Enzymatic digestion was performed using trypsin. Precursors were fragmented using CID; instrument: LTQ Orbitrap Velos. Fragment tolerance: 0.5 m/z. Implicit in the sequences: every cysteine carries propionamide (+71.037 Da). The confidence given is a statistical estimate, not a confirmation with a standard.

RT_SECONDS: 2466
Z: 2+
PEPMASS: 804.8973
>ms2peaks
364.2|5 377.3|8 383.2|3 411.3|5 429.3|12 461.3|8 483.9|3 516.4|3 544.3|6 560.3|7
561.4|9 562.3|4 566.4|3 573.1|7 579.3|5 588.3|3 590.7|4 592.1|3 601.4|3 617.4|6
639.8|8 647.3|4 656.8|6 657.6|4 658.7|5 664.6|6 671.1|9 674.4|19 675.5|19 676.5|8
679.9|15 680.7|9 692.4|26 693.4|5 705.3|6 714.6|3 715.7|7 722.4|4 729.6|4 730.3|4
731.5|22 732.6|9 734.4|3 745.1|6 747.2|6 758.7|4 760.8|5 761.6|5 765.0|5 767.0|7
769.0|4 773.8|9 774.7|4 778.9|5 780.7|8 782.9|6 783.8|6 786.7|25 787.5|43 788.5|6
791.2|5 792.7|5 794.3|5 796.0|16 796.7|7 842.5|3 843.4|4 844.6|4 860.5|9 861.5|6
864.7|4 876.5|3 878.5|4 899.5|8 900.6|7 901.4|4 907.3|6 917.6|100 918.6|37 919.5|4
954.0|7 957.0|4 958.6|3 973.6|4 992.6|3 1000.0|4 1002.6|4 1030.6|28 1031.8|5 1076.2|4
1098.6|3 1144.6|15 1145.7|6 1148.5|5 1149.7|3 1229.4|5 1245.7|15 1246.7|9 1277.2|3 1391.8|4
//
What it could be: {"SYLTNIGENGVENAK": "confident"}
Formula: C68H109N19O26; Precursor mass error: +0.6 ppm; Explained intensity: 51%; Bond coverage: 10 of 14; Neutral mass: 1607.780 Da
Peak assignments: y4+ = 461.3; y6+ = 617.4; y7+ = 731.5; y8+ = 860.5; y9+ = 917.6; y10+ = 1030.6; y11+ = 1144.6; y12+ = 1245.7; y13++ = 679.9; b3+ = 364.2; b5+ = 579.3; b6+ = 692.4; b8+ = 878.5; b9+ = 992.6; b13+ = 1391.8; y8-H2O+ = 842.5; y9-H2O+ = 899.5; y13-H2O++ = 671.1; b5-H2O+ = 561.4; b6-H2O+ = 674.4; b6-NH3+ = 675.5; prec-H2O++ = 796.0; b6-NH3+ 13C = 676.5; b6+ 13C = 693.4; y7+ 13C = 732.6; y9+ 13C = 918.6; y10+ 13C = 1031.8; y11+ 13C = 1145.7; y12+ 13C = 1246.7